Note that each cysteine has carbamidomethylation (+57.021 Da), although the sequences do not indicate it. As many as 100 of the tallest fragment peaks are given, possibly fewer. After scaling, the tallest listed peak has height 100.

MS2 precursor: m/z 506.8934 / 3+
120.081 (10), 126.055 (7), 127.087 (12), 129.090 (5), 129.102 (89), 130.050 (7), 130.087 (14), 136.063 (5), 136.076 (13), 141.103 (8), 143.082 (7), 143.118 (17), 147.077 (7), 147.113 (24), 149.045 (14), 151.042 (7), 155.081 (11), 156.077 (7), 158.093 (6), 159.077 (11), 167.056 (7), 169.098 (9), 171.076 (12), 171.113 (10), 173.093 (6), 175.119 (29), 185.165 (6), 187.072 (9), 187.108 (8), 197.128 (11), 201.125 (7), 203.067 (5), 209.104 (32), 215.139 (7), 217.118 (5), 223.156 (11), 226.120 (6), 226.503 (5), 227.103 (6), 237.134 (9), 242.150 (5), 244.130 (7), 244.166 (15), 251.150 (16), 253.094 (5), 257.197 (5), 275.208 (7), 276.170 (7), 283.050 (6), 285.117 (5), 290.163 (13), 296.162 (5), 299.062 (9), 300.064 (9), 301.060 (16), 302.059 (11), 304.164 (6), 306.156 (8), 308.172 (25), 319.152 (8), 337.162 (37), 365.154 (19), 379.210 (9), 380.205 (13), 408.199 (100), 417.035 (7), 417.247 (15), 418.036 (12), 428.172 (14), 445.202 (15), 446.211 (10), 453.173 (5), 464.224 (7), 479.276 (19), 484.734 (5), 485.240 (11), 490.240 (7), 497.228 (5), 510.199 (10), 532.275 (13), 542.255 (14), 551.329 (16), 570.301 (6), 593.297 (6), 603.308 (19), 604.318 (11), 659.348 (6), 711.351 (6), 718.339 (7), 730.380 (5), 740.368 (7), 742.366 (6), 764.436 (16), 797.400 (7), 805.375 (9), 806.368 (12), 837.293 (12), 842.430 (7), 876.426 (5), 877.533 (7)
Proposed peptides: {"HDAEGPDDMPAHVK": "probable"}
Modifications: none | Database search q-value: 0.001 | Neutral mass: 1517.658 Da | Residues whose order the peaks leave open: H1-D2, A3-E4, P6-D7, P10-V13
Peak annotations: y1-H2O (129.102), y1 (147.113), y5 (551.329), y1-NH3 (130.087), b8 (837.293), b5 (510.199), y7 (797.400), y5²⁺ (276.170), b2 (253.094), b4 (453.173)
Probably mixed in: KSDNPPASDADLER/3 at m/z 505.57, with y1 (175.119), y2 (304.164), y3 (417.247), b4 (445.202), y4 (532.275), b5 (542.255), y5 (603.308), y6 (718.339), y7 (805.375)

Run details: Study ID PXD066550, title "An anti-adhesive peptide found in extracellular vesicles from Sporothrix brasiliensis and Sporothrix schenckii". This sample is of Sporothrix sp. origin. Digestion protease: trypsin. Measured on Orbitrap Exploris 480 (HCD).